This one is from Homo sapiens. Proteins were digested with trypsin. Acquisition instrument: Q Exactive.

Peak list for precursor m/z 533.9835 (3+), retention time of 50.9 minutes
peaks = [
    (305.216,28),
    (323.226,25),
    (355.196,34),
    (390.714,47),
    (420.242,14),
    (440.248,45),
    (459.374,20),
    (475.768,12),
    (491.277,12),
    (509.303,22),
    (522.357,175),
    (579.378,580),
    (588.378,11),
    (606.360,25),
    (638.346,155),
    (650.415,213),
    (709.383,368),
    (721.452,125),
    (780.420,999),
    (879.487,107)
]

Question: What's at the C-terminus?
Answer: The residue is lysine (K).

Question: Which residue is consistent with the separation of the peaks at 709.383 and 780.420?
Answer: Difference 71.037, in line with alanine (A) (residue mass 71.037).

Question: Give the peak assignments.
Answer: 522.357 -> y2+ +AK[TMTpro] | 579.378 -> y3+ +G | 650.415 -> y4+ +A | 721.452 -> y5+ +A | 509.303 -> b2+ +[TMTpro]-GF | 638.346 -> b3+ +E | 709.383 -> b4+ +A | 780.420 -> b5+ +A | 879.487 -> b6+ +V | 305.216 -> intact tag

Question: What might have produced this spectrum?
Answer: [TMTpro]-GFEAAVAAGAK[TMTpro], probability 99%

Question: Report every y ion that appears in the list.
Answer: y2, y3, y4 and y5.

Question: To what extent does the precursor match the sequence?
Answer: The calculated m/z comes out at 533.9832, for an error of +0.6 ppm.